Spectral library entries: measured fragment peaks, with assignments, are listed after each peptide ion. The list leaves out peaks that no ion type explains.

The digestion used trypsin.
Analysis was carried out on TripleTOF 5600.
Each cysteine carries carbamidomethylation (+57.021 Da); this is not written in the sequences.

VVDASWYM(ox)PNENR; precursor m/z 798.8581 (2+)
<peaks>
1. mz=171.150, RelativeIntensity=16, assignment=a2+
2. mz=175.117, RelativeIntensity=16, assignment=y1+
3. mz=272.131, RelativeIntensity=11, assignment=y2-NH3+
4. mz=314.177, RelativeIntensity=33, assignment=b3+
5. mz=472.239, RelativeIntensity=20, assignment=b5+
6. mz=629.299, RelativeIntensity=100, assignment=y5+
7. mz=776.328, RelativeIntensity=65, assignment=y6+
8. mz=789.855, RelativeIntensity=22, assignment=precursor-H2O++
9. mz=939.396, RelativeIntensity=66, assignment=y7+
10. mz=1125.493, RelativeIntensity=33, assignment=y8+
11. mz=1212.495, RelativeIntensity=55, assignment=y9+
12. mz=1398.569, RelativeIntensity=55, assignment=y11+
</peaks>
Match confidence: 0.99